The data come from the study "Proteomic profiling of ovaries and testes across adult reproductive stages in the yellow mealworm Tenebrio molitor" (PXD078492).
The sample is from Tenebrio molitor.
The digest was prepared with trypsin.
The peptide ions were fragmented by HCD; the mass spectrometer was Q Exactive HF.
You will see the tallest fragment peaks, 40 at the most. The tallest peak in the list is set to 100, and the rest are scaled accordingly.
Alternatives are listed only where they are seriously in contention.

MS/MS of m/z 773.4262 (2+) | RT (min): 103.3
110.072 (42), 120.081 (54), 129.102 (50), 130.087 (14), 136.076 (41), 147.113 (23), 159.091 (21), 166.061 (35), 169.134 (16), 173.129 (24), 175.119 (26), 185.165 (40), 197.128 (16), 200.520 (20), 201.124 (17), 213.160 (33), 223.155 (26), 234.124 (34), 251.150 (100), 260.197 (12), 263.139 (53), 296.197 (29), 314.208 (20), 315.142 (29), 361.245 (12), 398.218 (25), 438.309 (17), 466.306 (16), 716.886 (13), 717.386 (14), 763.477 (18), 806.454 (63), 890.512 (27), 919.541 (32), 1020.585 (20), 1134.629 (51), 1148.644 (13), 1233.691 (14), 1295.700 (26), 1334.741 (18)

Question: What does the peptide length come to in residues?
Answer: It contains 14 residues.

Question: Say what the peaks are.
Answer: 110.072 (Imm-H), 120.081 (Imm-F), 129.102 (y1-H2O), 130.087 (y1-NH3), 147.113 (y1), 223.155 (a2), 251.150 (b2), 260.197 (y2), 361.245 (y3), 398.218 (b3), 716.886 (y13 2+), 717.386 (y13 2+ M+1), 763.477 (y7), 1295.700 (y12)

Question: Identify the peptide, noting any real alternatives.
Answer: LHFDNGVAFALTLK, very strong, 99%
Likely interfering peptide: VITVNTIGTFNVIR [z=2] - 175.119 (y1), 213.160 (b2), 314.208 (b3), 806.454 (y7), 919.541 (y8), 1020.585 (y9), 1134.629 (y10), 1233.691 (y11), 1334.741 (y12)